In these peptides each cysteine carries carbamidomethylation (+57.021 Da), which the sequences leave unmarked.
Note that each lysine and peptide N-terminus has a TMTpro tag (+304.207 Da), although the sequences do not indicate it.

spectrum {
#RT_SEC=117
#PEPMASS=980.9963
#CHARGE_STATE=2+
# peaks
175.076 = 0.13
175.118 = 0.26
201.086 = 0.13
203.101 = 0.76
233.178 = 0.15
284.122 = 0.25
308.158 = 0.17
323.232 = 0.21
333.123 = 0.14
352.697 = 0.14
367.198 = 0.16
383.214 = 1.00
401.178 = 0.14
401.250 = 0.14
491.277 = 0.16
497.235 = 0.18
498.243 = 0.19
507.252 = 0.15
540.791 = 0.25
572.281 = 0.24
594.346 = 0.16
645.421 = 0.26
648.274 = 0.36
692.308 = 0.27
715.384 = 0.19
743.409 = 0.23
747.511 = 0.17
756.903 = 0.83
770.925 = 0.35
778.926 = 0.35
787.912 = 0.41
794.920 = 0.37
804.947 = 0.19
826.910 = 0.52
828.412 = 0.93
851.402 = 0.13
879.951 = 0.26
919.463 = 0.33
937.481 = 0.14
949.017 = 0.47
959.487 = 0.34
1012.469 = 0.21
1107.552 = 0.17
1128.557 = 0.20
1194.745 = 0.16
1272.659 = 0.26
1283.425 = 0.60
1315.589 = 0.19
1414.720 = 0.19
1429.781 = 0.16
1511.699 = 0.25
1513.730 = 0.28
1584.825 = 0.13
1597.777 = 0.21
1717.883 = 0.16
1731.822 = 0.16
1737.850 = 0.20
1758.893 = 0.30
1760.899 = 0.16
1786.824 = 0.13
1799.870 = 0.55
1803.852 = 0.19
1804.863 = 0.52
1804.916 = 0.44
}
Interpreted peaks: none
Rank 1: unassigned
Observed mass: 1959.978 Da

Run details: Sample origin: Homo sapiens. Sample conditions: run type: fraction series; material: spinal cord tissue; extract: high-pH reversed-phase peptide fraction; fraction: 24. Cleavage enzyme: trypsin. Acquisition: HCD on Orbitrap Astral.